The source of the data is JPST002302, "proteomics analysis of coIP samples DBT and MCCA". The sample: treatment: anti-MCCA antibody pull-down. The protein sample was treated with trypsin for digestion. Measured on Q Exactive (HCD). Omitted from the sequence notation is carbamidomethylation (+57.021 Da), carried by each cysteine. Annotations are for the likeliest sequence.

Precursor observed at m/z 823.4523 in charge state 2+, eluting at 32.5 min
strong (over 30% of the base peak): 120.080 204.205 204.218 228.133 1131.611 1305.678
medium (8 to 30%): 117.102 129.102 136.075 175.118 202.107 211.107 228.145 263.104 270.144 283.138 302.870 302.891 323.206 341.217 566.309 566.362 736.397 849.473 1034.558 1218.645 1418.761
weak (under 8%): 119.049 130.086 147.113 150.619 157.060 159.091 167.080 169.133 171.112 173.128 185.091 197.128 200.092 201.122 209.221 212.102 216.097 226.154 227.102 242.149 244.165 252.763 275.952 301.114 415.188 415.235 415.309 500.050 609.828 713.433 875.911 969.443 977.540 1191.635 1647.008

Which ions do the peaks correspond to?
y1 (175.118), y6 (736.397), y7 (849.473), y8 (977.540), y9 (1034.558), y10 (1131.611), y10++ (566.309), y11 (1218.645), y11++ (609.828), y12 (1305.678), y13 (1418.761), b2 (228.133), b3 (341.217), b2-NH3 (211.107), b3-H2O (323.206), int(SP-H2O) (167.080), int(LS-CO) (173.128), int(SP) (185.091), int(LS) (201.122), int(QL) (242.149), int(PGQ) (283.138), immonium F (120.080)

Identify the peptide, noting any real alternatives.
VQLSSPGQLFTALER
Confidence: fairly confident

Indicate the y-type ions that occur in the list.
y1, y6, y7, y8, y9, y10, y11, y12 and y13.

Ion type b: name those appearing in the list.
b2 and b3.

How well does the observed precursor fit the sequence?
m/z (calc) = 823.4490; error = +4.0 ppm.

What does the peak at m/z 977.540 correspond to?
m/z 977.540, ion y8, the last 8 residues (QLFTALER), charge 1+.